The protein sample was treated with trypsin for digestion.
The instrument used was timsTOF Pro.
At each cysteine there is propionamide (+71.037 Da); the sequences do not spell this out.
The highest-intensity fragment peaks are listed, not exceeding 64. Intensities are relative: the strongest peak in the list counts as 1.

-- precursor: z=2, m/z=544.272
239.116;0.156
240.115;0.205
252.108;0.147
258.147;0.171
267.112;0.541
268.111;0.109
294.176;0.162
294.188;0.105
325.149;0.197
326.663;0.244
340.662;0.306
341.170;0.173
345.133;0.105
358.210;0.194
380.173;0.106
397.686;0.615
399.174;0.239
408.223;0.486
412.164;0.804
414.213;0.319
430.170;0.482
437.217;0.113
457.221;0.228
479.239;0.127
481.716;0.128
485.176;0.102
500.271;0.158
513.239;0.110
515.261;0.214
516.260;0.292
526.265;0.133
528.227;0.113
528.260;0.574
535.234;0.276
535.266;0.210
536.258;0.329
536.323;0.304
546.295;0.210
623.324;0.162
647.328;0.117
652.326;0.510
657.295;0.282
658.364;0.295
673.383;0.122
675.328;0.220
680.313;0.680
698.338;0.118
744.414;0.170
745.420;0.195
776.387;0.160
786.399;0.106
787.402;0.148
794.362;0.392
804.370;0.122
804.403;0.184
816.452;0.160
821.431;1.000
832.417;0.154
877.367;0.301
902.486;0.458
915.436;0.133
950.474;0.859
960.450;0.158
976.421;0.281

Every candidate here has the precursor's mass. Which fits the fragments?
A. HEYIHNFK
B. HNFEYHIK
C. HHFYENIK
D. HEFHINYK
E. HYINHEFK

(A)

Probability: 95%
Assignments: 821.431 = y6; 950.474 = y7; 412.164 = b3-H2O; 680.313 = b5; 397.686 = b6++; 528.260 = y4-NH3; 267.112 = b2; 408.223 = y3; 430.170 = b3; 794.362 = b6; 414.213 = YIH internal; 340.662 = b5++; 658.364 = y5; 535.266 = parent-H2O++; 804.403 = y6-NH3; 294.176 = y2; 239.116 = a2; 252.108 = HN internal